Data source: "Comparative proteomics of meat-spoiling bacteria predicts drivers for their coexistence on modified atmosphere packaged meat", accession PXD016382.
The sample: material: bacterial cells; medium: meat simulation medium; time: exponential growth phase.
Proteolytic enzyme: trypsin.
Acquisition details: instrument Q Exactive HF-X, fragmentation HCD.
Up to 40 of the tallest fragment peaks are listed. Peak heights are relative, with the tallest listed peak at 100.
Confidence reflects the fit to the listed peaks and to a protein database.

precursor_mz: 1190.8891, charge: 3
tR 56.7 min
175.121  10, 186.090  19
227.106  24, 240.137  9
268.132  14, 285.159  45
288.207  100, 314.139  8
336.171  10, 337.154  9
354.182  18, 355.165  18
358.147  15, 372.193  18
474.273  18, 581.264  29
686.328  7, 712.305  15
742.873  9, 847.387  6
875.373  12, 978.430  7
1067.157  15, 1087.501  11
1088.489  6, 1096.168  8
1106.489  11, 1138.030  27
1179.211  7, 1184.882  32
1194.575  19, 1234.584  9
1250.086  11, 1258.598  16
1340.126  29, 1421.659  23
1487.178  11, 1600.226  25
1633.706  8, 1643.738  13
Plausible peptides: {"QGVSPEMYYQLTNTTEEDLHKQMEEDADIR": "high, 99%"}
Mods: none | Elemental formula: C150H232N40O57S2 | Intensity explained: 93% | Bonds covered: 19 of 29 | Protein: Trigger factor (tig, A0AAW9JRS1) | Measured neutral mass: 3569.645 Da
Ion assignments: 175.12 y1 +R, 288.21 y2 +I, 474.27 y4 +AD, 847.39 y7 +EED, 978.43 y8 +M, 1106.49 y9 +Q, 1234.58 y10 +K, 686.33 y11++ +H, 742.87 y12++ +L, 1087.50 y18++, 1138.03 y19++ +T, 1194.58 y20++ +L, 1258.60 y21++ +Q, 1340.13 y22++ +Y, 1421.66 y23++ +Y, 1487.18 y24++ +M, 1600.23 y26++ +PE, 1643.74 y27++ +S, 1096.17 y27+++, 186.09 b2 +QG, 285.16 b3 +V, 372.19 b4 +S, 1088.49 y9-H2O, 1250.09 y21-NH3++, 268.13 b3-NH3, 354.18 b4-H2O, 355.17 b4-NH3, 581.26 b6-NH3, 712.31 b7-NH3, 875.37 b8-NH3, 1633.71 b28-NH3++, 1184.88 precursor-H2O+++, 227.11 int. PE, 314.14 int. SPE, 358.15 int. PEM